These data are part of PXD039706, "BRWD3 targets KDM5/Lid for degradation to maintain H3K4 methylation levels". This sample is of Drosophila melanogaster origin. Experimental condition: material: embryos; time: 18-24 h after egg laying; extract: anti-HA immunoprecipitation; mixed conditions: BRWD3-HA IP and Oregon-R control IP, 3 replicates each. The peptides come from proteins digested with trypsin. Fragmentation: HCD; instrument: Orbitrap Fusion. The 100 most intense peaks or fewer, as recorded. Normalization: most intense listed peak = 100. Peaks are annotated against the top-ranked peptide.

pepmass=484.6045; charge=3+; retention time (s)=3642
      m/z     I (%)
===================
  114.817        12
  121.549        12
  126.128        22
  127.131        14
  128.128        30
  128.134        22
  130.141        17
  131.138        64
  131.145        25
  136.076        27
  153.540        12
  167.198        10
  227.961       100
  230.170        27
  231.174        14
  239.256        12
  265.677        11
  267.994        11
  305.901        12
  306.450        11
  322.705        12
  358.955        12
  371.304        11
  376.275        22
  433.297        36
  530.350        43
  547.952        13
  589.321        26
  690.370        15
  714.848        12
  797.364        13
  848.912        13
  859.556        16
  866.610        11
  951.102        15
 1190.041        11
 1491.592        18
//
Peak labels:
  126.128 reporter ion
  127.131 reporter ion
  128.128 reporter ion
  128.134 reporter ion
  130.141 reporter ion
  131.138 reporter ion
  131.145 reporter ion
  230.170 cleaved tag
  265.677 y3++
  376.275 y1
  433.297 y2
  530.350 y3
  589.321 b3
  690.370 b4
Interpretation: [+229.1629]-MLDTMTPGK[+229.1629] (secure)
Formula: C57[13C]8H112N12[15N]2O18S2
Monoisotopic mass: 1450.7930 Da
Bonds covered: 5 of 8
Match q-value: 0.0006
Species: Drosophila melanogaster
Neutral mass: 1450.792 Da